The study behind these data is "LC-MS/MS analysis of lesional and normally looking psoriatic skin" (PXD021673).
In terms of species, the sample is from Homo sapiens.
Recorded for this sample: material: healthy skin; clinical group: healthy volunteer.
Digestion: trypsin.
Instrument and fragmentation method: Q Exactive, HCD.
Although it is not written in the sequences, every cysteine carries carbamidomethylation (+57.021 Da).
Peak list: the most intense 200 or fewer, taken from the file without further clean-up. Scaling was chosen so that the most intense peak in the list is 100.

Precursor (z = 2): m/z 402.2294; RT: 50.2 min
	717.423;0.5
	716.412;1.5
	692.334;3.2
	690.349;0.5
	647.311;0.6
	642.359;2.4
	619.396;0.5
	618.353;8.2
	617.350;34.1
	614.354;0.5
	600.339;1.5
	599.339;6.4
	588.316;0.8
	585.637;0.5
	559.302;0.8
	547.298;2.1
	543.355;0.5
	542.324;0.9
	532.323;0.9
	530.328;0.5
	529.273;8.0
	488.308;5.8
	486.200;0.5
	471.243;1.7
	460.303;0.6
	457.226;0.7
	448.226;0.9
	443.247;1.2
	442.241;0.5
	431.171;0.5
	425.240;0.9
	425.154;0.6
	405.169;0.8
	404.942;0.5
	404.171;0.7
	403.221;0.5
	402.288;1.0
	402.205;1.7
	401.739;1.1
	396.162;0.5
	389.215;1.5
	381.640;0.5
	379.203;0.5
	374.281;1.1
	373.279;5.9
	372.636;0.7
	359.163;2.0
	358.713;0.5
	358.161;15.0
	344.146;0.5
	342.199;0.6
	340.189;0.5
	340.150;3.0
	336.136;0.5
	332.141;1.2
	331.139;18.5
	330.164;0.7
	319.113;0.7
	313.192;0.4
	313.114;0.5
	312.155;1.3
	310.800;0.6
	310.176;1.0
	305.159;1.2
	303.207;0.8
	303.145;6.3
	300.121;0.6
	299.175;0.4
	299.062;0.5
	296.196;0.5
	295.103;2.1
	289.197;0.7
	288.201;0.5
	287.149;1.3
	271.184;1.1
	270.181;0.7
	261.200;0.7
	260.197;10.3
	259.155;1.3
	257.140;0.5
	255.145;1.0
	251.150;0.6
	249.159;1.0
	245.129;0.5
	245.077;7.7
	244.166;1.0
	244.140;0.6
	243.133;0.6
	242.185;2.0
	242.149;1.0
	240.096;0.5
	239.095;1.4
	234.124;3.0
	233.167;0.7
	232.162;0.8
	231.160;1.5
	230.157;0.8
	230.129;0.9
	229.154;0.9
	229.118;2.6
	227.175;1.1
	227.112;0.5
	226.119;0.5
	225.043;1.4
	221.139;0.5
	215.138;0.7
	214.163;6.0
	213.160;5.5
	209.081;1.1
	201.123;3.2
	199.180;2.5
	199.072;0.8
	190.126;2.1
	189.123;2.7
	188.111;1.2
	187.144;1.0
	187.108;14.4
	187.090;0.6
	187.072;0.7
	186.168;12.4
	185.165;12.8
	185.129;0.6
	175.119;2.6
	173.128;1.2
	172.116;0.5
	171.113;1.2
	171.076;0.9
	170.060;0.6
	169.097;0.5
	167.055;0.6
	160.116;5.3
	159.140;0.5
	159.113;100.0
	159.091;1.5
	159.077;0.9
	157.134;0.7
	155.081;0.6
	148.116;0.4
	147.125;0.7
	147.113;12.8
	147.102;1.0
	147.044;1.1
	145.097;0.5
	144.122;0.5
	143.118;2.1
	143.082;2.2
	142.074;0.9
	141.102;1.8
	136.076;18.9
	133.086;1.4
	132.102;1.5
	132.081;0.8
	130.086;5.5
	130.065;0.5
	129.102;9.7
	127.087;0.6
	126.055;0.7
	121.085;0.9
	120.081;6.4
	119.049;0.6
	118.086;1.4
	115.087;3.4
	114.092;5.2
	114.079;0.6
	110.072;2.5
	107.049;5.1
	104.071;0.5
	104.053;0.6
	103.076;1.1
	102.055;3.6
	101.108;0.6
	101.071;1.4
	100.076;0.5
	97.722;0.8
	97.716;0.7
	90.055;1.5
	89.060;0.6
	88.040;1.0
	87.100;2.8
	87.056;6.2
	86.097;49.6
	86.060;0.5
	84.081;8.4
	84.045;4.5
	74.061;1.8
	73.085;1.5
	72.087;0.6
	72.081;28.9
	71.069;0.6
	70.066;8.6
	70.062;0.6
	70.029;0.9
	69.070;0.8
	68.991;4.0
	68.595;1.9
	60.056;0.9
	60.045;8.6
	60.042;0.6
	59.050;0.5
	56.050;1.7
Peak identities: 147.113 = y_1 +K | 260.197 = y_2 +L | 373.279 = y_3 +I | 488.308 = y_4 +D | 617.350 = y_5 +E | 716.412 = y_6 +V | 358.713 = y_6^2 | 187.108 = b_2 +SV | 129.102 = y_1-18 | 130.086 = y_1-17 | 242.185 = y_2-18 | 599.339 = y_5-18 | 169.097 = b_2-18 | 60.045 = a_1 | 159.113 = a_2 | 199.180 = int. IL-28 | 201.123 = int. VE-28 | 227.175 = int. IL | 229.118 = int. VE | 245.077 = int. ED | 340.150 = int. EDI-18 | 342.199 = int. DIL | 344.146 = int. VED | 358.161 = int. EDI | 457.226 = int. VEDI | 471.243 = int. EDIL | 72.081 = imm(V) | 84.045 = imm(E-18) | 84.081 = imm(K-17) | 86.097 = imm(L/I) | 88.040 = imm(D) | 101.108 = imm(K) | 102.055 = imm(E) | 73.085 = imm(V) M+1 | 87.100 = imm(L/I) M+1 | 148.116 = y_1 M+1 | 160.116 = a_2 M+1 | 188.111 = b_2 M+1 | 261.200 = y_2 M+1 | 359.163 = int. EDI M+1 | 374.281 = y_3 M+1 | 600.339 = y_5-18 M+1 | 618.353 = y_5 M+1
Potential peptides:
1) SVEDILK, weak
2) SVEDLLK, weak
The I/L forms fit the peaks equally well.
Precursor neutral mass: 802.444 Da